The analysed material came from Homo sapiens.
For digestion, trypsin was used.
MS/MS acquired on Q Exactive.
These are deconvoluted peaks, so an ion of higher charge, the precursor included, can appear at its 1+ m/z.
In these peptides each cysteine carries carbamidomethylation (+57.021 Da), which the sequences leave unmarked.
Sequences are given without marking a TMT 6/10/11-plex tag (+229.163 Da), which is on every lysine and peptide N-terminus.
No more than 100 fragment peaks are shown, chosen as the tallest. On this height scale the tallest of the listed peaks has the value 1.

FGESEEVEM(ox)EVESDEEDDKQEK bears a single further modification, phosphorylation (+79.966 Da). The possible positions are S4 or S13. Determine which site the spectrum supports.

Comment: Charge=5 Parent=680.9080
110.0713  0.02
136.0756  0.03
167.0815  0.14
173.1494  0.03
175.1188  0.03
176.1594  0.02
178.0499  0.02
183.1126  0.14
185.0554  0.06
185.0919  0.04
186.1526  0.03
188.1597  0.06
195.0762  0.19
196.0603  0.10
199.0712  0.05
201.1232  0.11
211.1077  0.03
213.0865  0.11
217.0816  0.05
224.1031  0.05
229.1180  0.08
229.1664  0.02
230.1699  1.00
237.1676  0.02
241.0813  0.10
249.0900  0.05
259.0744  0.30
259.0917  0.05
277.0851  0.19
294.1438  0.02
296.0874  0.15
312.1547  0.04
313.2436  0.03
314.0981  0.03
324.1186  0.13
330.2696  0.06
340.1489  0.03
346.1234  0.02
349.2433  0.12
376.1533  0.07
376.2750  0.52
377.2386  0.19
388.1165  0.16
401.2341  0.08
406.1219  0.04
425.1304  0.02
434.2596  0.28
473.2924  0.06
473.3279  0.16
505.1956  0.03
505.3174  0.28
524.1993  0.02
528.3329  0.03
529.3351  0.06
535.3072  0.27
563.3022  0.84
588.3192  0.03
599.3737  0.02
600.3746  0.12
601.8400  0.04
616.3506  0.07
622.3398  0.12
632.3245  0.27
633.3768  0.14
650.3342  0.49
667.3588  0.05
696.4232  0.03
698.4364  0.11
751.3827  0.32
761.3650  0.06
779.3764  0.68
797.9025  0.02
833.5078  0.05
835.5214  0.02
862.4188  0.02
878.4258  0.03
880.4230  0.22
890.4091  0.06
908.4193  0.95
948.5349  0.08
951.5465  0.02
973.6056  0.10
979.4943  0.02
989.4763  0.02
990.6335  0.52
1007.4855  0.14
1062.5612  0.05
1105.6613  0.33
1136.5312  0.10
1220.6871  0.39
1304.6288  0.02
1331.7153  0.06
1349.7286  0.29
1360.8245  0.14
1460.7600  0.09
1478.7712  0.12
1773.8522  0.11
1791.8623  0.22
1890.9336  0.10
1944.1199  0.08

The modification sits at S13, so the peptide is FGESEEVEM(ox)EVES(ph)DEEDDKQEK. S13, not S4, is consistent with b4 at 650.3342, b5 at 779.3764 and b6 at 908.4193.

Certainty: 99%
Peaks accounted for:
mz,ion
199.0712,int(ES-18)
201.1232,int(EV-28)
211.1077,int(EV-18)
217.0816,int(ES)
229.1180,int(EV)
230.1699,cleaved tag
241.0813,int(EE-18)
249.0900,int(EM(ox)-28)
259.0744,int(EM(ox)-18)
259.0917,int(EE)
277.0851,int(EM(ox))
346.1234,int(ESE)
349.2433,a1
376.1533,int(VEM(ox))
376.2750,y1
377.2386,b1
434.2596,b2
473.2924,int(DK)
505.1956,int(EVEM(ox))
505.3174,y2
535.3072,a3
563.3022,b3
588.3192,int(DDK)
601.8400,y6-18(2+)
616.3506,y3-17
622.3398,a4
632.3245,b4-18
633.3768,y3
650.3342,b4
751.3827,a5
761.3650,b5-18
779.3764,b5
880.4230,a6
890.4091,b6-18
908.4193,b6
973.6056,y4-17
979.4943,a7
989.4763,b7-18
990.6335,y4
1007.4855,b7
1105.6613,y5
1136.5312,b8
1220.6871,y6
1331.7153,y7-18
1349.7286,y7
1460.7600,y8-18
1478.7712,y8
1791.8623,y11-98
1890.9336,y12-98